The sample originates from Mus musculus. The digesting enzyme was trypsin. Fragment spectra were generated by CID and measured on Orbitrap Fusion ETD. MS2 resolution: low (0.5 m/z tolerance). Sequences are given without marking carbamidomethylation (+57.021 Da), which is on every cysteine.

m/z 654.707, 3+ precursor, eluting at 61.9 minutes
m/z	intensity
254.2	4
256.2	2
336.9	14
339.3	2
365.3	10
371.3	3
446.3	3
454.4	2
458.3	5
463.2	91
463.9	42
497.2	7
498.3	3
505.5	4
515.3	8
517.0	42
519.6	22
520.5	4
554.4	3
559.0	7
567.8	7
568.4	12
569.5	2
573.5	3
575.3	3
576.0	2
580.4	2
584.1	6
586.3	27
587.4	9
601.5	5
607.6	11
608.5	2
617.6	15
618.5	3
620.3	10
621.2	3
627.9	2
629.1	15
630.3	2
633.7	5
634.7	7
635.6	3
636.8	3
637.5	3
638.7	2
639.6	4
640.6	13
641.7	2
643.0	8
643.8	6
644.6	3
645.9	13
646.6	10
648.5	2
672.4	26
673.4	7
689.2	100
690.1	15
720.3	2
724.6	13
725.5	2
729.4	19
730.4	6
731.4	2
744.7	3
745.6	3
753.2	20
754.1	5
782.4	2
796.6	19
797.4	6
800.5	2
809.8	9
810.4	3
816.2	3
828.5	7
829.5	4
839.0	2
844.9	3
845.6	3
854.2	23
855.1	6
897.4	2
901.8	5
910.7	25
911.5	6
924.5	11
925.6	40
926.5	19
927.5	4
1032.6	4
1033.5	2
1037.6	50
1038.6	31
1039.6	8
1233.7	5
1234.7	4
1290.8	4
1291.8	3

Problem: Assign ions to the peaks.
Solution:
515.3,y4
729.4,y6 +LT
365.3,y6++
828.5,y7 +V
925.6,y8 +P
463.2,y8++
339.3,b3 +QPL
1037.6,b10
519.6,b10++
567.8,b11++ +P
1233.7,b12 +V
617.6,b12++
724.6,b14++ +LT
730.4,y6 iso1
829.5,y7 iso1
926.5,y8 iso1
1038.6,b10 iso1
1234.7,b12 iso1

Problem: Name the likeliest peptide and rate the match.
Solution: QPLFSPGPRGPVLTPSRR
Estimated confidence: secure, 98%

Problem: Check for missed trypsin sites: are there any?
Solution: No cut occurred after R9 and R17, so the count is 2.

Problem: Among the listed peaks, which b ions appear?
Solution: b3, b10, b11, b12 and b14.

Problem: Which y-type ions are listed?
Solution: y4, y6, y7 and y8.

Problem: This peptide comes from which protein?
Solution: Protein FAM110A (Fam110a, Q8R184), residues 74 to 91.